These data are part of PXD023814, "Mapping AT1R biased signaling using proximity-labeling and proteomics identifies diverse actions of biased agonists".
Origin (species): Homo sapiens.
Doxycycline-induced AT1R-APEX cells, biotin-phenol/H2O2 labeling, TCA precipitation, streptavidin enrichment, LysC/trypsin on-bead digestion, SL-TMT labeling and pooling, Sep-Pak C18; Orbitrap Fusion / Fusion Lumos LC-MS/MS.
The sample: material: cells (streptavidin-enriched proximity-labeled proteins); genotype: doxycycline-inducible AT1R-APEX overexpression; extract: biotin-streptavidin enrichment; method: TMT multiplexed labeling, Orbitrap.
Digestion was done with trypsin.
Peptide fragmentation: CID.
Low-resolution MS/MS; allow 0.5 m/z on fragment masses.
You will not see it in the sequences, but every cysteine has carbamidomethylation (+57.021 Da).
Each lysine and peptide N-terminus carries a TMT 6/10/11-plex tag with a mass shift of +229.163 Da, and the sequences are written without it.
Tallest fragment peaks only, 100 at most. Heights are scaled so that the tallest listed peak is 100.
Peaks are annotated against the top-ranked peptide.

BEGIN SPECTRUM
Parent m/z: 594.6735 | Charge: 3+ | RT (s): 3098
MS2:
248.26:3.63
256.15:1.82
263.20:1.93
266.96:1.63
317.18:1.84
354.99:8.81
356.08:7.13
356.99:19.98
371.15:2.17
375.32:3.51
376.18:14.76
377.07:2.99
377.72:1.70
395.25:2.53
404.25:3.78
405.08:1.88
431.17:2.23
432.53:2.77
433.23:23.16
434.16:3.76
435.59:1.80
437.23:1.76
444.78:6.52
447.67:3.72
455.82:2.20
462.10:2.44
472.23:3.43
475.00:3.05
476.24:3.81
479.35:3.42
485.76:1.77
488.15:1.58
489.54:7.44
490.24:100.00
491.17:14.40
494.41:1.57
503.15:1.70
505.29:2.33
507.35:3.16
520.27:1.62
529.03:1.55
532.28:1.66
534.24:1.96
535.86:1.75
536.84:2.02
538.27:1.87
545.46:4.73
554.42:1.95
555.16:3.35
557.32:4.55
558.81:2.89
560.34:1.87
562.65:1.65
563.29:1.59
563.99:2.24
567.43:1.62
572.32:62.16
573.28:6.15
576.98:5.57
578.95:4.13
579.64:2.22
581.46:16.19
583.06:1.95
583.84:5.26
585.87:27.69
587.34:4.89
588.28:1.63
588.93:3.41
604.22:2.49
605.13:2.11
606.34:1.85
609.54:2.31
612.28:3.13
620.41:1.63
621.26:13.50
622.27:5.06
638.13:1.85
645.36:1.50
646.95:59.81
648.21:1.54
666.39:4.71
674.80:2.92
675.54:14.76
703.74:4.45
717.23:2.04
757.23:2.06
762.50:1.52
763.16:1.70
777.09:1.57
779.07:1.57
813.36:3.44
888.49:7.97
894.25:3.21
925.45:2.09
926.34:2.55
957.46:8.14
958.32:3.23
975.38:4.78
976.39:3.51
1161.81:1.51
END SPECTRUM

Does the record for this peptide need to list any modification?
The answer is no.

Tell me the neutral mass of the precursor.
That works out to 1780.999 Da: (m/z − 1.00728) × 3.

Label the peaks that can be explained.
376.18: y1 +K, 433.23: y2 +G, 490.24: y3 +G, 621.26: y4 +M, 447.67: y6²⁺ +SW, 587.34: b3 +MIL, 888.49: b6 +STI, 444.78: b6²⁺, 581.46: b8²⁺ +SW, 646.95: b9²⁺ +M, 675.54: b10²⁺ +G, 472.23: y3-H2O, 604.22: y4-NH3, 957.46: b7-H2O, 572.32: b8-H2O²⁺, 377.07: y1 isotope, 434.16: y2 isotope, 491.17: y3 isotope, 588.28: b3 isotope, 622.27: y4 isotope, 958.32: b7-H2O isotope

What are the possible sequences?
MILSTISWMGGK
Reliability: near certain, 99%

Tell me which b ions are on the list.
b3, b6, b8, b9 and b10.

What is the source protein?
Cell cycle control protein 50A (TMEM30A, Q9NV96), residues 310 to 321.

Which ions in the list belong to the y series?
y1, y2, y3, y4 and y6.

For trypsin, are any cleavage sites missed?
None were missed.